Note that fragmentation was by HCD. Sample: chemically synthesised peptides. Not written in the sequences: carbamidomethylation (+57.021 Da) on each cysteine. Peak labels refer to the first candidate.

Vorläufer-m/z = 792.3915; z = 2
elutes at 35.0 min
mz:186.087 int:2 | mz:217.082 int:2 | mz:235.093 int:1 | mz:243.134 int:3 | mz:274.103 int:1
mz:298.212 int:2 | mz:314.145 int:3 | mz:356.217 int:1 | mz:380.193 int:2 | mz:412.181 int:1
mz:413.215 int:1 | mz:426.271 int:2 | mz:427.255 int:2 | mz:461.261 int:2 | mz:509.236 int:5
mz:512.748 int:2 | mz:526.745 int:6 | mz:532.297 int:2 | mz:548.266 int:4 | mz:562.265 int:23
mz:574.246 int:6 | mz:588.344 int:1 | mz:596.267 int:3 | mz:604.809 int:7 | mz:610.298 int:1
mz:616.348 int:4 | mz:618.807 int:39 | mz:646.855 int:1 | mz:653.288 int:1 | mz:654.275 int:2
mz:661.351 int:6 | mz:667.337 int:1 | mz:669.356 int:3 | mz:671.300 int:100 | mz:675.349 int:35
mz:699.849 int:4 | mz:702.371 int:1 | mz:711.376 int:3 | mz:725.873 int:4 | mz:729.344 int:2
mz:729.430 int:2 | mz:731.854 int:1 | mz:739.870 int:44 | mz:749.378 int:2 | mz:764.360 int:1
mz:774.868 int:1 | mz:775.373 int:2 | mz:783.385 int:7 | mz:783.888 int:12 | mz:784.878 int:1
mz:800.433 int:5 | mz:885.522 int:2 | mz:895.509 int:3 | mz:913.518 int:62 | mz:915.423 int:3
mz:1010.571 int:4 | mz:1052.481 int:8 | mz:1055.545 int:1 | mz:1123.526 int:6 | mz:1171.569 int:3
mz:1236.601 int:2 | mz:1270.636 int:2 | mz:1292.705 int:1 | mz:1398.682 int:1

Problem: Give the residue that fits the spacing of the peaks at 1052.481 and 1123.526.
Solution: A difference of 71.045 is observed; it matches alanine (A), residue mass 71.037.

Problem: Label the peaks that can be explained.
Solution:
* 235.093 = y2
* 461.261 = y4
* 532.297 = y5
* 669.356 = y6
* 1171.569 = y9
* 1270.636 = y10
* 1398.682 = y11
* 699.849 = y11^2+
* 186.087 = b2
* 314.145 = b3
* 413.215 = b4
* 729.344 = b6
* 915.423 = b7
* 1052.481 = b8
* 526.745 = b8^2+
* 1123.526 = b9
* 562.265 = b9^2+
* 1236.601 = b10
* 618.807 = b10^2+
* 675.349 = b11^2+
* 739.870 = b12^2+
* 217.082 = y2-18
* 610.298 = b10-17^2+
* 783.385 = precursor-18^2+
* 243.134 = int. LE
* 298.212 = int. ALL
* 356.217 = int. LLE
* 427.255 = int. ALLE
* 783.888 = precursor-18^2+ isotope

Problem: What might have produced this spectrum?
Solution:
- GQQVCRWHALLES (99%)

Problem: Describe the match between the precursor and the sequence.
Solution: Referenced to the computed m/z of 792.3910, the error is +0.6 ppm.